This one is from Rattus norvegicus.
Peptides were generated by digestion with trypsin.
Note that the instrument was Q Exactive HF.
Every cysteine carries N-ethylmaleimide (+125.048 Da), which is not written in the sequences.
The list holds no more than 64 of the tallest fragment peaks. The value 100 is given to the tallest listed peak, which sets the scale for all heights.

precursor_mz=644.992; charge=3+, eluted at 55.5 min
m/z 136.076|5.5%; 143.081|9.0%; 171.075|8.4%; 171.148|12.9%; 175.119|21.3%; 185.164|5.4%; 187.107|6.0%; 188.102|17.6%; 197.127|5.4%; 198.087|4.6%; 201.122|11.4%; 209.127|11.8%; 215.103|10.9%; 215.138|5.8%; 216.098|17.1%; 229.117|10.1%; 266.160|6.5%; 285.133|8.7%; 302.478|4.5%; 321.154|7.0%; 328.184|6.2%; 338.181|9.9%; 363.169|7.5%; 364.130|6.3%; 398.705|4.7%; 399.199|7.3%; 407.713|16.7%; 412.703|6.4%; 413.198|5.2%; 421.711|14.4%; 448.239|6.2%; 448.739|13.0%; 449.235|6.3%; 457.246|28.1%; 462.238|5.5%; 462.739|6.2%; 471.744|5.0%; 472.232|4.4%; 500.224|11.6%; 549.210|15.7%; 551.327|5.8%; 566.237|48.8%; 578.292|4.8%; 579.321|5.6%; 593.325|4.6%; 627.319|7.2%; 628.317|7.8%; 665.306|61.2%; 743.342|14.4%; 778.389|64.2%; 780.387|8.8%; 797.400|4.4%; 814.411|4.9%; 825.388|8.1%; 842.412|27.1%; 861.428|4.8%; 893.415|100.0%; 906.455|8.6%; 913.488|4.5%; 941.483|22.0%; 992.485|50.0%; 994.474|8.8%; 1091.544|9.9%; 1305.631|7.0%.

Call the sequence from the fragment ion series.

Precursor m/z 644.992 at 3+ works out to 1931.954 Da neutral mass.

We read the y series from the C-terminus, starting from water plus a proton (19.018):
y1 175.119: +156.101 = R
y2 338.181: +163.062 = Y
y3 566.237: +228.056 = C(+125.05)
y4 665.306: +99.069 = V
y5 778.389: +113.083 = L/I
y6 893.415: +115.026 = D
y7 992.485: +99.070 = V
y8 1091.544: +99.059 = V
Spacing between the final y ion and MH+: 841.42 = an unresolved gap

b ions in order from the N-terminus, measured from a proton (1.007):
b2 216.098: +215.091 = a gap consistent with N + T, or Q + S
b3 363.169: +147.071 = F
b4 500.224: +137.055 = H
b5 628.317: +128.093 = K
b6 743.342: +115.025 = D
b7 842.412: +99.070 = V
b8 941.483: +99.071 = V

Combined: <215.091>FHKDVVVDLVCYR. These steps give only the mass of each gap. L stands for leucine or isoleucine, which have the same mass.

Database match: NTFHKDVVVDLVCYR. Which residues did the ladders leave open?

215.091: NT, 215.091 by calculation
Calculated mass 1931.956 Da; observed 1931.954 Da.

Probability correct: 99%
Peaks accounted for: y1+ = 175.12, y2+ = 338.18, y3+ = 566.24, y4+ = 665.31, y5+ = 778.39, y6+ = 893.42, y7+ = 992.49, y8+ = 1091.54, b2+ = 216.10, b3+ = 363.17, b4+ = 500.22, b5+ = 628.32, b6+ = 743.34, b7+ = 842.41, b7++ = 421.71, b8+ = 941.48, b10++ = 578.29, y2-NH3+ = 321.15, y3-NH3+ = 549.21, b2-H2O+ = 198.09, b7-NH3+ = 825.39, b7-H2O++ = 412.70, b7-NH3++ = 413.20, b8-H2O++ = 462.24, a2+ = 188.10, a4+ = 472.23, a8+ = 913.49, DV-CO internal = 187.11, DL-CO internal = 201.12, DV internal = 215.10, DL internal = 229.12, HK internal = 266.16, FH internal = 285.13, VDL internal = 328.18, immonium Y = 136.08, b8-H2O++ iso1 = 462.74